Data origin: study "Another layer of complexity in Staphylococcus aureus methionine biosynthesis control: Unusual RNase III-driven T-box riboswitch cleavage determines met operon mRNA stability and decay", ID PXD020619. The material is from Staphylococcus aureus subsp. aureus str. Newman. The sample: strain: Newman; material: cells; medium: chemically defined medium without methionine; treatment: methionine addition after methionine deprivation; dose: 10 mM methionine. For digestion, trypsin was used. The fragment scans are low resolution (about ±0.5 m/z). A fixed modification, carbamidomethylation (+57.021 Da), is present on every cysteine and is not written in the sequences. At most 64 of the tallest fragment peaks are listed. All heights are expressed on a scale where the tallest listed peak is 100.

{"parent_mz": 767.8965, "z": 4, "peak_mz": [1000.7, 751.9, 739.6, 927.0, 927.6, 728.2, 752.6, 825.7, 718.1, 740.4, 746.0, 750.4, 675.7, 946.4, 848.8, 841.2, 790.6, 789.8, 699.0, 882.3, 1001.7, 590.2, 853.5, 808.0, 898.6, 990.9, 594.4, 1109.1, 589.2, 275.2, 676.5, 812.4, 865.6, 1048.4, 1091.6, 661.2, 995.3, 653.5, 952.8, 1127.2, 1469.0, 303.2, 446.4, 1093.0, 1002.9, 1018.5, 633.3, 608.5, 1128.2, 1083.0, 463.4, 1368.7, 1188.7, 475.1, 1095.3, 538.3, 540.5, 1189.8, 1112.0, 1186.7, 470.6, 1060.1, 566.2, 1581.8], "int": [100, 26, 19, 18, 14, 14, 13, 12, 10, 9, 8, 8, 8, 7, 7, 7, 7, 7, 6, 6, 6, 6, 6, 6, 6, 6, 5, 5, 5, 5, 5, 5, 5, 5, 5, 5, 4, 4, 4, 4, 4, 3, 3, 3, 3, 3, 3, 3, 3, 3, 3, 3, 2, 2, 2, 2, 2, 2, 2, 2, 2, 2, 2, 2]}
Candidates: {"[Delta:H(2)C(2)]-VHETDTGSPEVQIAVLTAEINAVNEHLR": "outside chance"}
Interpreted peaks:
m/z 633.3: y11++
m/z 740.4: y13++
m/z 789.8: y14++
m/z 825.7: y15++
m/z 882.3: y16++
m/z 739.6: y20+++
m/z 853.5: b8
m/z 746.0: b14++
m/z 750.4: y6-NH3